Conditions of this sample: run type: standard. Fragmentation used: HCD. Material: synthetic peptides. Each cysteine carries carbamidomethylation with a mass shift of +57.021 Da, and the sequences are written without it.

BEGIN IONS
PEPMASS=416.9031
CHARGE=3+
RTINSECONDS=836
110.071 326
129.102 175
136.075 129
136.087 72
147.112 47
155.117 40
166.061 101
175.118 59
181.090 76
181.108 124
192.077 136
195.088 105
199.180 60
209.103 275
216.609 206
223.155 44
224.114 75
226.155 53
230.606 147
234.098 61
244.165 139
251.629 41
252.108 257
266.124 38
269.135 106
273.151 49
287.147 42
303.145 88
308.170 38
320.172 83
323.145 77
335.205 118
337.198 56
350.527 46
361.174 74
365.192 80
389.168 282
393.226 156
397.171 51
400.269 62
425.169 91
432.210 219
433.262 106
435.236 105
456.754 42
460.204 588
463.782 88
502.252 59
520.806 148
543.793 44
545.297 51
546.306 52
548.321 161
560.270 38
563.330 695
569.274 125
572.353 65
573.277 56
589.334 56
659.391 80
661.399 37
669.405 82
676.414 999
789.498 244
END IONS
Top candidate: AHGGHILYRPK, 0.99
PTMs: none
Elemental formula: C57H89N19O13
Mass error: -1.0 ppm
Intensity explained: 69%
Observed mass: 1247.687 Da
Matched peaks: 147.112 (y1), 244.165 (y2), 400.269 (y3), 563.330 (y4), 676.414 (y5), 789.498 (y6), 463.782 (y7++), 520.806 (y9++), 589.334 (y10++), 393.226 (y10+++), 209.103 (b2), 266.124 (b3), 323.145 (b4), 460.204 (b5), 230.606 (b5++), 287.147 (b6++), 129.102 (y1-H2O), 226.155 (y2-H2O), 546.306 (y4-NH3), 659.391 (y5-NH3), 181.108 (a2), 432.210 (a5), 195.088 (internal-HG), 252.108 (internal-HGG), 308.170 (internal-GHI), 320.172 (internal-YR), 365.192 (internal-GGHI), 389.168 (internal-HGGH), 110.071 (immonium H), 136.075 (immonium Y)